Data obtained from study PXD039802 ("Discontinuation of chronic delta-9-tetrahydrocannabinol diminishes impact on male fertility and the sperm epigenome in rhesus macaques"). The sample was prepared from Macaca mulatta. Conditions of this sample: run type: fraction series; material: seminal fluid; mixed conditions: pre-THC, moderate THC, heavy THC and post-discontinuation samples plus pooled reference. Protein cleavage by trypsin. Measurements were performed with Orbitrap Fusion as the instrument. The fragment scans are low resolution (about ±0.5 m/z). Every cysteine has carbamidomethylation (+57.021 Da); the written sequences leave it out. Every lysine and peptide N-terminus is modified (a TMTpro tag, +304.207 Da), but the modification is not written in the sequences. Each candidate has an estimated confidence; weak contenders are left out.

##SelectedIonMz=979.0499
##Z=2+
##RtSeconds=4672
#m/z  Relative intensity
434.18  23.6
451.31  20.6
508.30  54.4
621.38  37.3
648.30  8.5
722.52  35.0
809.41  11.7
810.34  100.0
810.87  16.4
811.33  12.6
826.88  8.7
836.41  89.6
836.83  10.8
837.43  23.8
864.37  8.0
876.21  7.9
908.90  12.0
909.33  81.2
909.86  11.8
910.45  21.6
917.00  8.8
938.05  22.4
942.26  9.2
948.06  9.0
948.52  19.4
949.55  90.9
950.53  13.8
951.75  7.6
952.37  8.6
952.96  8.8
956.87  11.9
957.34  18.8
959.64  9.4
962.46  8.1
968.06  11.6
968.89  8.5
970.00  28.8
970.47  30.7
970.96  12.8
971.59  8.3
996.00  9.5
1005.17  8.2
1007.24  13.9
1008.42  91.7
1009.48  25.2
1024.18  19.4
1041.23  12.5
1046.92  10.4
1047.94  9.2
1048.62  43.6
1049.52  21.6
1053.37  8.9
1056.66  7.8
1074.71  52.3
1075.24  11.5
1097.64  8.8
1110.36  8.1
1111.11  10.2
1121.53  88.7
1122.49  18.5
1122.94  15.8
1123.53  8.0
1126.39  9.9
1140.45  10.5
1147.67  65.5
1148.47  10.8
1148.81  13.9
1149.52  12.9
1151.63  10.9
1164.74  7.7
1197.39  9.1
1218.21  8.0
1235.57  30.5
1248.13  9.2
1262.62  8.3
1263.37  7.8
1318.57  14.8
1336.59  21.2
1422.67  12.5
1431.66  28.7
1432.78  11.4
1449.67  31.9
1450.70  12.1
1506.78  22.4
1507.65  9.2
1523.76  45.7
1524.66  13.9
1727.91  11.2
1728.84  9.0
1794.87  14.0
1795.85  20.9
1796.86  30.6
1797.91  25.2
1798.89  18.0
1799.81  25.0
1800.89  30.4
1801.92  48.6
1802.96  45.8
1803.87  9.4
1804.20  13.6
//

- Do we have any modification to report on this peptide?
  No.

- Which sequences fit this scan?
  ETCDVVINTLGK
Conf.: very high
Alternative assignments: none

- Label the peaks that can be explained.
  451.31 y1+
508.30 y2+
621.38 y3+
722.52 y4+
836.41 y5+
949.55 y6+
1048.62 y7+
1147.67 y8+
1262.62 y9+
1422.67 y10+
1523.76 y11+
434.18 b1+
810.34 b4+
909.33 b5+
1008.42 b6+
1121.53 b7+
1235.57 b8+
1336.59 b9+
1449.67 b10+
1506.78 b11+
1318.57 b9-H2O+
1431.66 b10-H2O+
970.47 parent-H2O++
950.53 y6+ isotope
1009.48 b6+ isotope
1049.52 y7+ isotope
1122.49 b7+ isotope
1432.78 b10-H2O+ isotope
1450.70 b10+ isotope
1507.65 b11+ isotope
1524.66 y11+ isotope

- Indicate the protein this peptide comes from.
  Polymeric immunoglobulin receptor (PIGR, F6WY82), residues 277 to 288.